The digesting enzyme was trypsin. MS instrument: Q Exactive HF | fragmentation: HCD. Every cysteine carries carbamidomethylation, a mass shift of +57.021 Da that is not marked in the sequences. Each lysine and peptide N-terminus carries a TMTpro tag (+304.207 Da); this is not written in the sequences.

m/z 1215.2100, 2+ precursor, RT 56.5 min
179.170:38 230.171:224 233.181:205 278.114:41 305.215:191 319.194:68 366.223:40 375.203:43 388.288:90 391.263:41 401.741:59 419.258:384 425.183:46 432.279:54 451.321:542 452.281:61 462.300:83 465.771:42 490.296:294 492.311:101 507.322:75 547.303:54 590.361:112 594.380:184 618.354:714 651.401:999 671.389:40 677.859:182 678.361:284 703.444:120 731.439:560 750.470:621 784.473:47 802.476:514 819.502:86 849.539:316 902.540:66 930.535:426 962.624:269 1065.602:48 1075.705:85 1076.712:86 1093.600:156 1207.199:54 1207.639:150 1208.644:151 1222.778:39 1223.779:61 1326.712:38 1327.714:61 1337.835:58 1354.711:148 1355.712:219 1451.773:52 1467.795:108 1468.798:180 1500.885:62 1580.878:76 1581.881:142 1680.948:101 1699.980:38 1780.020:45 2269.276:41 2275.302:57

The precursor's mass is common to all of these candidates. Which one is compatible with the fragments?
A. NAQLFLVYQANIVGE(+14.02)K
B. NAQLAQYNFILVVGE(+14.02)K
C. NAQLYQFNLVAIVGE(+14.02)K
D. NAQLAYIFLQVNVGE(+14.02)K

It is B, NAQLAQYNFILVVGE(+14.02)K.

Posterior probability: 0.90
Peaks accounted for: 278.11 [int YN], 305.22 [intact tag], 375.20 [int NFI], 391.26 [a1+], 419.26 [b1+], 425.18 [int YNF], 451.32 [y1+], 462.30 [a2+], 490.30 [b2+], 590.36 [a3+], 594.38 [y2+], 618.35 [b3+], 651.40 [y3+], 703.44 [a4+], 731.44 [b4+], 750.47 [y4+], 784.47 [b5-H2O+], 802.48 [b5+], 849.54 [y5+], 902.54 [a6+], 930.54 [b6+], 962.62 [y6+], 1065.60 [a7+], 1075.71 [y7+], 1076.71 [y7+ 13C], 1093.60 [b7+], 1207.64 [b8+], 1208.64 [b8+ 13C], 1222.78 [y8+], 1326.71 [a9+], 1327.71 [a9+ 13C], 1354.71 [b9+], 1355.71 [b9+ 13C], 1467.80 [b10+], 1468.80 [b10+ 13C], 1580.88 [b11+], 1581.88 [b11+ 13C]